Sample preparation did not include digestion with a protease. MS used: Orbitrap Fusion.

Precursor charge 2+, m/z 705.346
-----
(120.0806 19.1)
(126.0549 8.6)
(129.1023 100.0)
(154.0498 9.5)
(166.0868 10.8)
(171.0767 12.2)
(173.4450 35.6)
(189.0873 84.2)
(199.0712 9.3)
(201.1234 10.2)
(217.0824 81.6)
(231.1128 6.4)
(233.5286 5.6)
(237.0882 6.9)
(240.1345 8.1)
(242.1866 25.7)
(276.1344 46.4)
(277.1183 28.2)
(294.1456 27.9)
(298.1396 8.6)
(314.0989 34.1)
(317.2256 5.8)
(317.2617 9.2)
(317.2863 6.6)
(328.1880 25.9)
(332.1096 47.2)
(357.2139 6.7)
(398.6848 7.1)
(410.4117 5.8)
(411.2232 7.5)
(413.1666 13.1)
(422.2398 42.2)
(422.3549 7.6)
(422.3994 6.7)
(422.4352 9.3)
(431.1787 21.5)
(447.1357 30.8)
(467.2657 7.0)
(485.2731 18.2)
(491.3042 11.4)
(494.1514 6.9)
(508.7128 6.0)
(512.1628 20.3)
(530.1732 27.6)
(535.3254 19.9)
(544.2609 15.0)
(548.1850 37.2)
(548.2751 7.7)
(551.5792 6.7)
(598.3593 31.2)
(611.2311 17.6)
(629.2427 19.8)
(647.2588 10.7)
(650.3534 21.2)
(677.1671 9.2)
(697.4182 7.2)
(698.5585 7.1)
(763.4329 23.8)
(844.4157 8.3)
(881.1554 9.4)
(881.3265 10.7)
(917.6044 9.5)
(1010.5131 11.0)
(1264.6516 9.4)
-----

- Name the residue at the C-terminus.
  The residue is phenylalanine (F).

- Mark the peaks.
  166.0868 y_1, 294.1456 y_2, 422.2398 y_3, 535.3254 y_4, 650.3534 y_5, 763.4329 y_6, 217.0824 b_2, 332.1096 b_3, 447.1357 b_4, 548.1850 b_5, 647.2588 b_6, 276.1344 y_2-H2O, 277.1183 y_2-NH3, 199.0712 b_2-H2O, 314.0989 b_3-H2O, 530.1732 b_5-H2O, 629.2427 b_6-H2O, 189.0873 a_2, 201.1234 int(TV), 242.1866 int(LK), 328.1880 int(VLD), 357.2139 int(DLK), 431.1787 int(DDTV), 485.2731 int(DLKQ), 120.0806 immonium F

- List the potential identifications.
  SEDDTVLDLKQF
Probability: 0.99

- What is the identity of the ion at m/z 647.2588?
  Peak m/z 647.2588 -> b_6: the first 6 residues (SEDDTV), charge 1+.